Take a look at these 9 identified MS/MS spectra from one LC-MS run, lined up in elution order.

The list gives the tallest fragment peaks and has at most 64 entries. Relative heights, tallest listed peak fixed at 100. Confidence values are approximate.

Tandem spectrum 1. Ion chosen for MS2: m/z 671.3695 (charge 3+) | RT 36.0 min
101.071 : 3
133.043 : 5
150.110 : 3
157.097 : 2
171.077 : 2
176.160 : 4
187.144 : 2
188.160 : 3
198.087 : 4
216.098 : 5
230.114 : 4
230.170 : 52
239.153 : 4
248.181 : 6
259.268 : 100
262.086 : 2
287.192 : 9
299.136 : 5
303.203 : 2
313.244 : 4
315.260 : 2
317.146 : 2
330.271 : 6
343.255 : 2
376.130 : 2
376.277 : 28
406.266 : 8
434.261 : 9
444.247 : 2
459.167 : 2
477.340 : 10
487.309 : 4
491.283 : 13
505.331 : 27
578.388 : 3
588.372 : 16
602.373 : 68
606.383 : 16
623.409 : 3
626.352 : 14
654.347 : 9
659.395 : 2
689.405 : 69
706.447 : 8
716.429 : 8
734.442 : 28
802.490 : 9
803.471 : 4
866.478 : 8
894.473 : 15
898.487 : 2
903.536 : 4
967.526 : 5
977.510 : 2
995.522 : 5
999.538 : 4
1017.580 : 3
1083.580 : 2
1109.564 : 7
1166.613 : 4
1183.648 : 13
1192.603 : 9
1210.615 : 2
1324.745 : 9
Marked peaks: y1 at 376.277; y3 at 602.373; y4 at 689.405; y5 at 802.490; y6 at 903.536; y7 at 1017.580; b2 at 505.331; b3 at 606.383; b4 at 734.442; b5 at 894.473; b6 at 995.522; b7 at 1109.564; b8 at 1210.615; y2-H2O at 487.309; b3-H2O at 588.372; b4-H2O at 716.429; b6-H2O at 977.510; b8-H2O at 1192.603; a1 at 330.271; a2 at 477.340; a3 at 578.388; a4 at 706.447; a5 at 866.478; a6 at 967.526; int(TN-H2O) at 198.087; int(TN) at 216.098; int(TQ) at 230.114; int(C[Carbamidomethyl]T) at 262.086; int(TNT-H2O) at 299.136; int(TNT) at 317.146; int(C[Carbamidomethyl]TN) at 376.130; Imm-Q at 101.071; Imm-C(cam) at 133.043; intact tag at 230.170
Sequences that fit:
1. K[TMT6plex]FTQC[Carbamidomethyl]TNTISPEK[TMT6plex], almost certain

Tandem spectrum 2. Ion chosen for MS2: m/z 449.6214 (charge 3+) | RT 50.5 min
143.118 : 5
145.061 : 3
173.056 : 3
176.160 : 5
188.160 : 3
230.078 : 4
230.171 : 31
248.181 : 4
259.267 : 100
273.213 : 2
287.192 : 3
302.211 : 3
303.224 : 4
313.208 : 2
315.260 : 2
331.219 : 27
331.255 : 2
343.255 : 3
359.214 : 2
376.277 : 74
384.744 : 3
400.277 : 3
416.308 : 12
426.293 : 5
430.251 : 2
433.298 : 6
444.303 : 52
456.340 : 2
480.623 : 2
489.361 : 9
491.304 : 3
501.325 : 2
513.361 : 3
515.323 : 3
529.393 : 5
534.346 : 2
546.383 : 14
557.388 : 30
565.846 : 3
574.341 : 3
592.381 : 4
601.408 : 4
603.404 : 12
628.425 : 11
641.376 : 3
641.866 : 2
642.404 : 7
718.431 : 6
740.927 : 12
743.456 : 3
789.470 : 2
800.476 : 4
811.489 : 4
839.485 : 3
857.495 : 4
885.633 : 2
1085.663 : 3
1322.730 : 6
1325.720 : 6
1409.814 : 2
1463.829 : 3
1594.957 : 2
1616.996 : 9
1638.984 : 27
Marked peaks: y1 at 376.277; y2 at 489.361; y3 at 546.383; y4 at 603.404; y5 at 718.431; y6 at 789.470; b1 at 331.219; b2 at 444.303; b3 at 557.388; b4 at 628.425; b5 at 743.456; b6 at 800.476; b7 at 857.495; b2-H2O at 426.293; b7-H2O at 839.485; a1 at 303.224; a2 at 416.308; a3 at 529.393; int(DG-CO) at 145.061; int(DG) at 173.056; int(DGG) at 230.078; intact tag at 230.171
Sequences that fit:
1. [TMT6plex]-TIIADGGIK[TMT6plex] picked at isotope +1, almost certain

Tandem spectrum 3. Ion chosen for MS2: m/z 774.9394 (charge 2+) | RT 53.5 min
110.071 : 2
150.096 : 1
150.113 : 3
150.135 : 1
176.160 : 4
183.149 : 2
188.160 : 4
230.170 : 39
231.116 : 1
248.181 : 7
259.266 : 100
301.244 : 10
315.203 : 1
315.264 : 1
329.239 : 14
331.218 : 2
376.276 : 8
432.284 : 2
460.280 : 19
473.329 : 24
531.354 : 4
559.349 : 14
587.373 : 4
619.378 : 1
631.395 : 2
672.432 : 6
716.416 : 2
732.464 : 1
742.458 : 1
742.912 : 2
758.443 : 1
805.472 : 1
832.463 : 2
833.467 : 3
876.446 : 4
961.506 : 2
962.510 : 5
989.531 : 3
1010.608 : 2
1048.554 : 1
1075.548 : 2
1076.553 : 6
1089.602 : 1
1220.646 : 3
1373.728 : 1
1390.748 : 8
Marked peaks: y1 at 376.276; y2 at 473.329; y3 at 587.373; y4 at 716.416; y5 at 876.446; y6 at 989.531; b1 at 329.239; b2 at 460.280; b3 at 559.349; b4 at 672.432; b5 at 832.463; b6 at 961.506; b7 at 1075.548; a1 at 301.244; a2 at 432.284; a3 at 531.354; intact tag at 230.170; b5 isotope at 833.467; b6 isotope at 962.510; b7 isotope at 1076.553
Sequences that fit:
1. [TMT6plex]-VMVIC[Carbamidomethyl]ENPK[TMT6plex] picked at isotope +1, almost certain

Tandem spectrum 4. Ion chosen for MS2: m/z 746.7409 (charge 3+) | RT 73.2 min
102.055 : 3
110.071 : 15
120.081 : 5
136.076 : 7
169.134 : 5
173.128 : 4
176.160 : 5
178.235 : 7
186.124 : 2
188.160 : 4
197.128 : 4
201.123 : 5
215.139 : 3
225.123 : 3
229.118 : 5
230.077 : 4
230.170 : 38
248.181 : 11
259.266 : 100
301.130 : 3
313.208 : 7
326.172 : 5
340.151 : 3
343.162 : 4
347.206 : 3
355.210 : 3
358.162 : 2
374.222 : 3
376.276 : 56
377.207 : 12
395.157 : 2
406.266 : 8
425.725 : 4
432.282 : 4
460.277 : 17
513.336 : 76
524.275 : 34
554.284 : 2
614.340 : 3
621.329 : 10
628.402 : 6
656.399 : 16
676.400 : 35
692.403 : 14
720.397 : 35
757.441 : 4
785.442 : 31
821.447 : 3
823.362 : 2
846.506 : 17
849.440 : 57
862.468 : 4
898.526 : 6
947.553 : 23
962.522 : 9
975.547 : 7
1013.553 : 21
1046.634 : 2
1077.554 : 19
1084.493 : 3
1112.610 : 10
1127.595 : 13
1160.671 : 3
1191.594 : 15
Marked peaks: y1 at 376.276; y2 at 513.336; y3 at 676.400; y4^2 at 374.222; y5 at 846.506; y6 at 947.553; y8 at 1160.671; b1 at 377.207; b2 at 524.275; b3 at 621.329; b4 at 720.397; b5 at 849.440; b6 at 962.522; b7 at 1077.554; b8 at 1191.594; b2-CH4SO at 460.277; b4-CH4SO at 656.399; b5-CH4SO at 785.442; b6-CH4SO at 898.526; b7-CH4SO at 1013.553; b8-CH4SO at 1127.595; a4 at 692.403; a5 at 821.447; int(PV-CO) at 169.134; int(VT-CO) at 173.128; int(PV) at 197.128; int(VT) at 201.123; int(VE) at 229.118; int(DN) at 230.077; int(YH) at 301.130; int(PVE) at 326.172; int(ELD-H2O) at 340.151; int(LDN) at 343.162; int(ELD) at 358.162; int(PVELD) at 554.284; Imm-E at 102.055; Imm-H at 110.071; Imm-F at 120.081; Imm-Y at 136.076; intact tag at 230.170
Sequences that fit:
1. [TMT6plex]-M[Oxidation]FPVELDNVTVAYHK[TMT6plex] picked at isotope +1, almost certain

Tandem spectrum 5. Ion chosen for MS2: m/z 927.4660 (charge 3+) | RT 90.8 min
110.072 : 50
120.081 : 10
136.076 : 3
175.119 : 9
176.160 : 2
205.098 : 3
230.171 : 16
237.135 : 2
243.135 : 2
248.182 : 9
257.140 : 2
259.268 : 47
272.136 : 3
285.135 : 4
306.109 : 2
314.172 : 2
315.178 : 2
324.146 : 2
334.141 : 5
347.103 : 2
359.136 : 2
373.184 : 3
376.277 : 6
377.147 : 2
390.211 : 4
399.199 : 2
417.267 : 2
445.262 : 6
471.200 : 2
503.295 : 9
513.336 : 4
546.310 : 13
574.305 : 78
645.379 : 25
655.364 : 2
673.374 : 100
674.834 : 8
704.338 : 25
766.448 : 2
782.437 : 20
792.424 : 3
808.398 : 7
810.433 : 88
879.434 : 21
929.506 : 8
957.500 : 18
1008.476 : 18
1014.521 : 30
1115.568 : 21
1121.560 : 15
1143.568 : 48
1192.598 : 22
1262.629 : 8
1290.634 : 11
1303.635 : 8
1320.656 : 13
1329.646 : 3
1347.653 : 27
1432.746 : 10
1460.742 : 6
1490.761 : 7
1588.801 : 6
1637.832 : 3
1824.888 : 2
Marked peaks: y1 at 175.119; y3 at 390.211; y4 at 503.295; y6 at 808.398; y7 at 879.434; y8 at 1008.476; y9 at 1121.560; y10 at 1192.598; y11 at 1320.656; y13 at 1490.761; y14 at 1637.832; b3 at 445.262; b4 at 574.305; b5 at 673.374; b6 at 810.433; b7 at 957.500; b8 at 1014.521; b9 at 1143.568; b10 at 1290.634; b11 at 1347.653; b12 at 1460.742; b13 at 1588.801; b22^2 at 1303.635; y2-NH3 at 272.136; y3-NH3 at 373.184; y5-NH3 at 704.338; b5-H2O at 655.364; b6-H2O at 792.424; b11-H2O at 1329.646; a3 at 417.267; a4 at 546.310; a5 at 645.379; a6 at 782.437; a7 at 929.506; a9 at 1115.568; a12 at 1432.746; int(FG) at 205.098; int(VH) at 237.135; int(LE) at 243.135; int(HF-CO) at 257.140; int(HF) at 285.135; int(SW[Dioxidation]) at 306.109; int(ALE) at 314.172; int(FGE) at 334.141; int(ASW[Dioxidation]-H2O) at 359.136; int(ASW[Dioxidation]) at 377.147; int(HFGE) at 471.200; Imm-H at 110.072; Imm-F at 120.081; intact tag at 230.171
Sequences that fit:
1. [TMT6plex]-GGTEVHFGEFGIQALEASW[Dioxidation]ITNR, highly likely

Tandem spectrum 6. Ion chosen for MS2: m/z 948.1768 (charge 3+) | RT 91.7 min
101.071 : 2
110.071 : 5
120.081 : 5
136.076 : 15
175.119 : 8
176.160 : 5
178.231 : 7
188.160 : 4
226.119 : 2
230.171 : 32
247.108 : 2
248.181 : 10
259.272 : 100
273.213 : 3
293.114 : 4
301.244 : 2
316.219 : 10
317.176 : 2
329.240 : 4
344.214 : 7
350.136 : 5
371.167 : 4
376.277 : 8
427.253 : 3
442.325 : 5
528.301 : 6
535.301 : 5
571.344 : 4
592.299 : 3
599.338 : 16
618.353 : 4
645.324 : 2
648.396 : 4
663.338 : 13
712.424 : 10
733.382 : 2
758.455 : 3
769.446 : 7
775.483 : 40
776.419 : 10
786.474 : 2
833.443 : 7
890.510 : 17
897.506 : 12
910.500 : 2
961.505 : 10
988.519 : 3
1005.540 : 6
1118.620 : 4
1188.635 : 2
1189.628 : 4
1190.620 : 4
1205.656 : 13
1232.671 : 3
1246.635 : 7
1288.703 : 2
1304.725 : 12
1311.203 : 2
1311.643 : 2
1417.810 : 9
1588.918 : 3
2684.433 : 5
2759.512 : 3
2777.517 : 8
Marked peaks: y1 at 175.119; y4 at 775.483; y5 at 890.510; y6 at 1005.540; y7 at 1118.620; y8 at 1205.656; y9 at 1304.725; y10 at 1417.810; b1 at 344.214; b3 at 592.299; b4 at 663.338; b5 at 776.419; b6 at 833.443; b7 at 961.505; y4-NH3 at 758.455; y6-NH3 at 988.519; y8-NH3 at 1188.635; b2-CH4SO at 427.253; b3-CH4SO at 528.301; b4-CH4SO at 599.338; b4-H2O at 645.324; b5-CH4SO at 712.424; b6-CH4SO at 769.446; b7-CH4SO at 897.506; b10-CH4SO at 1246.635; a1 at 316.219; int(YEG) at 350.136; Imm-Q at 101.071; Imm-Y at 136.076; intact tag at 230.171
Sequences that fit:
1. [TMT6plex]-NM[Oxidation]TAIGQYEGIIVSLDDGK[TMT6plex]WR picked at isotope +2, almost certain

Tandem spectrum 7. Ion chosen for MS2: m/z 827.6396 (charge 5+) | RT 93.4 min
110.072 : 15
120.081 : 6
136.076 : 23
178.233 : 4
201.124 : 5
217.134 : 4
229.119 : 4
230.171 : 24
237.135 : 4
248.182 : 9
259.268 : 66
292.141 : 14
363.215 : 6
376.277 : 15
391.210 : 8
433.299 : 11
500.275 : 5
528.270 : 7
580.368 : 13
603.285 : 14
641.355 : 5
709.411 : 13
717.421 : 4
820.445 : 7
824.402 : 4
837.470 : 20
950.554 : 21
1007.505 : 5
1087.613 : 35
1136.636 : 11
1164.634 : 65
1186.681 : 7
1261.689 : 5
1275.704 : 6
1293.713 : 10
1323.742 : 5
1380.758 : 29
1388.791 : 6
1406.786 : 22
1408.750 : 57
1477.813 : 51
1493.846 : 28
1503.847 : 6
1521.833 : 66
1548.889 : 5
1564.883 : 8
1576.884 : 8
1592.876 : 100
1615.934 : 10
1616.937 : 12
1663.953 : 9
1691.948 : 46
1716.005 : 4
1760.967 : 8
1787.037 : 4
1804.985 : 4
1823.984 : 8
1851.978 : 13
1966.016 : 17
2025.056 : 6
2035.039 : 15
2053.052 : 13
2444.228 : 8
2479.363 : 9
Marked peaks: y1 at 376.277; y2 at 433.299; y3 at 580.368; y4 at 709.411; y5 at 837.470; y6 at 950.554; y7 at 1087.613; y8 at 1186.681; y9 at 1323.742; y10 at 1380.758; y11 at 1477.813; y12 at 1576.884; y14 at 1804.985; b3 at 603.285; b6 at 1164.634; b7 at 1261.689; b8 at 1408.750; b9 at 1521.833; b10 at 1592.876; b11 at 1691.948; b12 at 1851.978; b13 at 1966.016; b14 at 2053.052; b17 at 2444.228; y5-NH3 at 820.445; b14-H2O at 2035.039; a6 at 1136.636; a9 at 1493.846; a10 at 1564.883; a11 at 1663.953; a12 at 1823.984; a14 at 2025.056; int(ID-CO) at 201.124; int(ID) at 229.119; int(HV) at 237.135; int(PGH) at 292.141; int(VPGH) at 391.210; int(PGHVH) at 528.270; int(PGHVHL) at 641.355; Imm-H at 110.072; Imm-F at 120.081; Imm-Y at 136.076; intact tag at 230.171
Sequences that fit:
1. [TMT6plex]-EEDFGK[TMT6plex]PFIAVC[Carbamidomethyl]NSYIDIVPGHVHLQEFGK[TMT6plex] picked at isotope +1, almost certain

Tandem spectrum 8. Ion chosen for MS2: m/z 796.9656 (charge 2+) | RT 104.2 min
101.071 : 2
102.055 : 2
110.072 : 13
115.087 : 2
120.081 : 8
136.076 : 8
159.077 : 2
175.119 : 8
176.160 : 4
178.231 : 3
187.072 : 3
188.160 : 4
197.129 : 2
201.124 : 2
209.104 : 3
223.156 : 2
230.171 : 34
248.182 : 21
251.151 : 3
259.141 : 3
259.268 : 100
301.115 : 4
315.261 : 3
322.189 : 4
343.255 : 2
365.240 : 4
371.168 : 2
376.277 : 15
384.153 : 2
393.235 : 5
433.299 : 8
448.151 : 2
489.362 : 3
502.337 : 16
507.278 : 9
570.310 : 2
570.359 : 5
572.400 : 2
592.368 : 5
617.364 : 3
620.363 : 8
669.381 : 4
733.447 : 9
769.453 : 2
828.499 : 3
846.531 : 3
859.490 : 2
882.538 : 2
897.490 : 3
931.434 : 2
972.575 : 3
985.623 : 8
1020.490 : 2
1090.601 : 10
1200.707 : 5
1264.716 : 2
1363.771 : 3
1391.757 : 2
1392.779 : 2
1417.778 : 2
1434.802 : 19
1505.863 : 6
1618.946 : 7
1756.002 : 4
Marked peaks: y1 at 175.119; y4 at 502.337; y5 at 617.364; y7 at 859.490; y8 at 972.575; b1 at 393.235; b2 at 507.278; b3 at 620.363; b4 at 733.447; b5 at 846.531; b7 at 1090.601; y2-NH3 at 259.141; a1 at 365.240; a3 at 592.368; Imm-E at 102.055; Imm-Y at 136.076; intact tag at 230.171
Sequences that fit:
1. [TMT6plex]-YNILLEDLLTR picked at isotope +1, almost certain

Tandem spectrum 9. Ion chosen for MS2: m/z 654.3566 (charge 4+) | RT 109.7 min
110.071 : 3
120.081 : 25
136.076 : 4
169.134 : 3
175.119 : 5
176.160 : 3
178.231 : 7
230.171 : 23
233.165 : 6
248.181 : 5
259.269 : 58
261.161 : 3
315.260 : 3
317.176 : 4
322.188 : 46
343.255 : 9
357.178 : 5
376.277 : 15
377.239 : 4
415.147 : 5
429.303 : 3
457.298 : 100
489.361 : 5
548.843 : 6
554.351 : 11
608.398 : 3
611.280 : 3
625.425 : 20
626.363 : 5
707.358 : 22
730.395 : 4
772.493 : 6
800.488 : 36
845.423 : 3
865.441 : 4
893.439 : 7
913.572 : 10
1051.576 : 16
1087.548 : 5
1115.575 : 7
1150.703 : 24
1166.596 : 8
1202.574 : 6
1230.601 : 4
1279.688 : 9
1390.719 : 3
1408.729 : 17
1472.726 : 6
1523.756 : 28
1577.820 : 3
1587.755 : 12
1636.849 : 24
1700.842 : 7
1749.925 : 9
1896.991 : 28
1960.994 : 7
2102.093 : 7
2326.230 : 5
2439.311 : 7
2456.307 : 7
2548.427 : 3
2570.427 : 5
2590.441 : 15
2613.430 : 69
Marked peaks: y1 at 175.119; y2 at 322.188; y5 at 611.280; y7 at 1115.575; y8 at 1230.601; y10 at 1472.726; y11 at 1587.755; y12 at 1700.842; y14 at 1960.994; b1 at 343.255; b2 at 457.298; b3 at 554.351; b5 at 800.488; b6 at 913.572; b17 at 2439.311; y7-CH4SO at 1051.576; y8-CH4SO at 1166.596; y9-CH4SO at 1279.688; y10-CH4SO at 1408.729; y11-CH4SO at 1523.756; y12-CH4SO at 1636.849; y13-CH4SO at 1749.925; y14-CH4SO at 1896.991; a1 at 315.260; a2 at 429.303; a5 at 772.493; int(DK[TMT6plex]M[Oxidation]S) at 707.358; Imm-F at 120.081; intact tag at 230.171
Sequences that fit:
1. [TMT6plex]-LNPVFLLDEIDK[TMT6plex]M[Oxidation]SSDFR picked at isotope +1, almost certain

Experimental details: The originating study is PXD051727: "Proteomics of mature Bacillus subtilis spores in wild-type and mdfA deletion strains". Sampled organism(s): Bacillus subtilis PY79. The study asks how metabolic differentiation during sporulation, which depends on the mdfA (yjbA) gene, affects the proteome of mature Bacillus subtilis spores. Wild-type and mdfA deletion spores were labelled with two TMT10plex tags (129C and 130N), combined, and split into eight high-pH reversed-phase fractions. Recorded for this sample: strain: PY79; material: mature spores; extract: high pH reversed-phase peptide fraction; fraction: 5. Proteolytic enzyme: trypsin. The mass spectrometer was Orbitrap Fusion.